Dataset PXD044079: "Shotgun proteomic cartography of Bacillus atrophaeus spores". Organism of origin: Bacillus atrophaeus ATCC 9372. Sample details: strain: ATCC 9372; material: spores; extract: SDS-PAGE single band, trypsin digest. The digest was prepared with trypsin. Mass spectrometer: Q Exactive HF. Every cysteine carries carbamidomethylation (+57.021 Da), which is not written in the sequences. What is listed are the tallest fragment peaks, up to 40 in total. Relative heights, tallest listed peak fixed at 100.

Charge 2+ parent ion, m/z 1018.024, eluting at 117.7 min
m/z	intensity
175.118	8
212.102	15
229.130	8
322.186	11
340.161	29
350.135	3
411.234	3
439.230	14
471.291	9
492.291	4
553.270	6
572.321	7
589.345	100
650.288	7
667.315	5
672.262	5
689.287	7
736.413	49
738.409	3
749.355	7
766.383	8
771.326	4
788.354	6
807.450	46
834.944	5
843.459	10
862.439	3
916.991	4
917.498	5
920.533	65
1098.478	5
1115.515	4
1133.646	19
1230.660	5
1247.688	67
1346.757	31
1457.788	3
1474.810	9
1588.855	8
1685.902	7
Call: SDFPNQVNNVLAFPGIFR (confidence 99%)
Mods: none; Chemical formula: C94H139N25O26; Intensity explained: 92%; Taxon: Bacillus atrophaeus; Measured neutral mass: 2034.033 Da
Matched peaks: y1 175.118 | y2 322.186 | y4 492.291 | y5 589.345 | y6 736.413 | y7 807.450 | y8 920.533 | y10 1133.646 | y11 1247.688 | y12 1346.757 | y13 1474.810 | y14 1588.855 | y15 1685.902 | y15++ 843.459 | y16++ 916.991 | b3 350.135 | b6 689.287 | b7 788.354 | b10 1115.515 | y5-NH3 572.321 | y11-NH3 1230.660 | y13-NH3 1457.788 | y15-NH3++ 834.944 | b6-NH3 672.262 | b7-NH3 771.326 | b10-NH3 1098.478 | internal PN 212.102 | internal PNQ 340.161 | internal PNQV 439.230 | internal PNQVN 553.270 | internal PNQVNN 667.315 | y16++ isotope 917.498